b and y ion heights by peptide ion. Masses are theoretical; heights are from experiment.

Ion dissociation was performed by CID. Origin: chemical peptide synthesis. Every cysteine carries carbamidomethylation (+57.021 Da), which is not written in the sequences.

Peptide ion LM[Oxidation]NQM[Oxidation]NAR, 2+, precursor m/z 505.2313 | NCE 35
175.119=0.04 = y1,
246.156=0.05 = y2,
254.121=0.01 = y4^2+,
261.127=0.18 = b2,
318.150=0.01 = y5^2+,
360.199=0.08 = y3,
375.170=0.10 = b3,
375.172=0.10 = y6^2+,
448.689=0.28 = y7^2+,
635.293=0.10 = y5,
650.264=0.04 = b5,
749.336=1.00 = y6,
764.307=0.03 = b6,
835.344=0.03 = b7,
896.371=0.02 = y7

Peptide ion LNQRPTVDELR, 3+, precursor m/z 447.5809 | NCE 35
144.605=0.01 = y2^2+,
175.119=0.02 = y1,
209.126=0.01 = y3^2+,
228.134=0.21 = b2,
256.651=0.04 = b4^2+,
266.640=0.05 = y4^2+,
288.203=0.20 = y2,
305.177=0.01 = b5^2+,
316.174=0.05 = y5^2+,
356.193=0.10 = b3,
405.235=0.14 = b7^2+,
415.224=0.15 = y7^2+,
417.246=0.11 = y3,
462.749=0.03 = b8^2+,
493.275=0.18 = y8^2+,
512.294=0.04 = b4,
527.270=0.11 = b9^2+,
532.273=0.37 = y4,
557.304=1.00 = y9^2+,
583.812=0.01 = b10^2+,
614.326=0.95 = y10^2+,
631.341=0.09 = y5,
710.394=0.02 = b6,
732.389=0.02 = y6,
809.463=0.01 = b7,
829.441=0.04 = y7,
924.490=0.01 = b8

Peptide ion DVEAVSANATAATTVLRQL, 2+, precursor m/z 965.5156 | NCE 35
344.145=0.06 = b3,
415.182=0.19 = b4,
416.262=0.58 = y3,
514.251=0.17 = b5,
529.346=0.96 = y4,
537.319=0.02 = y10^2+,
601.283=0.13 = b6,
628.414=0.38 = y5,
665.378=0.02 = y13^2+,
672.320=0.09 = b7,
708.894=0.02 = y14^2+,
729.462=0.74 = y6,
758.428=0.06 = y15^2+,
786.363=0.13 = b8,
793.947=0.16 = y16^2+,
830.509=0.79 = y7,
835.939=0.56 = b17^2+,
857.400=0.47 = b9,
858.468=0.24 = y17^2+,
899.968=1.00 = b18^2+,
901.547=0.74 = y8,
908.002=0.10 = y18^2+,
958.448=0.01 = b10,
972.584=0.36 = y9,
1029.485=0.22 = b11,
1073.631=0.43 = y10,
1100.522=0.46 = b12,
1144.668=0.22 = y11,
1201.570=0.47 = b13,
1258.711=0.48 = y12,
1302.617=0.11 = b14,
1329.749=0.21 = y13,
1401.686=0.27 = b15,
1416.781=0.56 = y14,
1514.770=0.41 = b16,
1515.849=0.25 = y15,
1586.886=0.02 = y16,
1670.871=0.67 = b17

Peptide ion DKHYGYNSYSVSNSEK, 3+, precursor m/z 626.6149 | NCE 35
182.097=0.01 = y3^2+,
191.098=0.01 = b3^2+,
239.119=0.01 = y4^2+,
244.129=0.01 = b2,
276.155=0.01 = y2,
282.635=0.01 = y5^2+,
301.140=0.01 = b5^2+,
332.169=0.02 = y6^2+,
363.187=0.04 = y3,
375.685=0.01 = y7^2+,
381.188=0.01 = b3,
382.672=0.02 = b6^2+,
439.693=0.04 = b7^2+,
457.217=0.05 = y8^2+,
477.230=0.06 = y4,
483.209=0.10 = b8^2+,
500.733=0.01 = y9^2+,
544.251=0.07 = b4,
557.754=0.03 = y10^2+,
564.262=0.71 = y5,
564.741=0.71 = b9^2+,
601.273=0.03 = b5,
608.257=0.18 = b10^2+,
639.286=0.01 = y11^2+,
657.791=0.13 = b11^2+,
663.331=0.30 = y6,
667.797=0.02 = y12^2+,
701.307=0.05 = b12^2+,
749.328=0.07 = y13^2+,
750.363=1.00 = y7,
758.329=0.06 = b13^2+,
764.336=0.06 = b6,
801.845=0.02 = b14^2+,
817.858=0.10 = y14^2+,
866.366=0.07 = b15^2+,
878.379=0.06 = b7,
913.426=0.19 = y8,
965.411=0.05 = b8,
1000.458=0.08 = y9,
1114.501=0.02 = y10,
1128.474=0.02 = b9,
1215.506=0.01 = b10,
1277.564=0.01 = y11,
1314.575=0.01 = b11,
1334.586=0.01 = y12,
1515.650=0.01 = b13

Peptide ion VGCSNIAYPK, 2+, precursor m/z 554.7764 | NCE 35
157.097=0.01 = b2,
244.166=0.73 = y2,
296.179=0.01 = y5^2+,
317.128=0.17 = b3,
353.200=0.01 = y6^2+,
396.716=0.01 = y7^2+,
404.160=0.02 = b4,
407.229=0.78 = y3,
476.731=1.00 = y8^2+,
478.266=0.34 = y4,
505.242=0.14 = y9^2+,
518.203=0.04 = b5,
591.350=0.10 = y5,
631.287=0.09 = b6,
702.324=0.32 = b7,
705.393=0.18 = y6,
792.425=0.51 = y7,
865.387=0.72 = b8,
952.456=0.16 = y8,
962.440=0.02 = b9,
1009.477=0.23 = y9

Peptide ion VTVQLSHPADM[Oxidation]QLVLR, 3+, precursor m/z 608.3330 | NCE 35
175.119=0.01 = y1,
194.139=0.01 = y3^2+,
201.123=0.05 = b2,
250.681=0.01 = y4^2+,
288.203=0.01 = y2,
300.192=0.01 = b3,
383.216=0.01 = b7^2+,
387.271=0.03 = y3,
388.228=0.01 = y6^2+,
428.250=0.03 = b4,
431.743=0.01 = b8^2+,
467.261=0.01 = b9^2+,
481.260=0.01 = y8^2+,
500.355=0.02 = y4,
524.775=0.02 = b10^2+,
529.787=0.15 = y9^2+,
598.292=0.13 = b11^2+,
598.316=0.13 = y10^2+,
628.366=0.05 = b6,
628.414=0.05 = y5,
641.832=0.32 = y11^2+,
662.322=0.01 = b12^2+,
698.374=0.39 = y12^2+,
718.864=0.04 = b13^2+,
762.404=0.57 = y13^2+,
765.425=0.04 = b7,
768.398=0.01 = b14^2+,
775.449=0.02 = y6,
811.938=1.00 = y14^2+,
862.462=0.22 = y15^2+,
862.478=0.22 = b8,
890.476=0.02 = y7,
933.515=0.01 = b9,
961.514=0.01 = y8,
1048.542=0.01 = b10,
1058.566=0.03 = y9,
1195.578=0.01 = b11,
1195.625=0.01 = y10,
1323.636=0.01 = b12

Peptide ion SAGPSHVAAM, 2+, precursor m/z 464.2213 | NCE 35
150.058=0.19 = y1,
159.076=0.09 = b2,
216.098=0.04 = b3,
221.095=0.25 = y2,
269.124=0.01 = b6^2+,
292.133=0.04 = y3,
308.150=0.03 = y6^2+,
313.151=0.06 = b4,
356.676=0.09 = y7^2+,
385.187=1.00 = y8^2+,
389.696=0.21 = b9^2+,
391.201=0.09 = y4,
400.183=0.09 = b5,
528.260=0.02 = y5,
537.242=0.06 = b6,
615.292=0.04 = y6,
636.310=0.10 = b7,
707.347=0.47 = b8,
712.345=0.12 = y7,
769.366=0.38 = y8,
778.384=0.52 = b9,
840.403=0.01 = y9

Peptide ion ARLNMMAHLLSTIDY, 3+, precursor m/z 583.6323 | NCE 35
171.118=0.01 = b3^2+,
182.081=0.09 = y1,
297.108=0.25 = y2,
341.230=0.01 = b3,
359.180=0.01 = b6^2+,
394.699=0.01 = b7^2+,
410.192=0.02 = y3,
455.272=0.01 = b4,
463.228=0.01 = b8^2+,
481.253=0.01 = y8^2+,
511.240=0.04 = y4,
516.772=0.01 = y9^2+,
519.770=0.02 = b9^2+,
576.312=0.03 = b10^2+,
598.272=0.02 = y5,
619.828=0.04 = b11^2+,
647.812=0.01 = y11^2+,
670.352=0.09 = b12^2+,
704.834=0.01 = y12^2+,
711.356=0.01 = y6,
726.894=1.00 = b13^2+,
761.376=0.01 = y13^2+,
784.408=0.99 = b14^2+,
824.440=0.01 = y7,
839.426=0.01 = y14^2+,
925.449=0.01 = b8,
961.499=0.01 = y8,
1032.536=0.01 = y9,
1038.534=0.01 = b9,
1151.618=0.01 = b10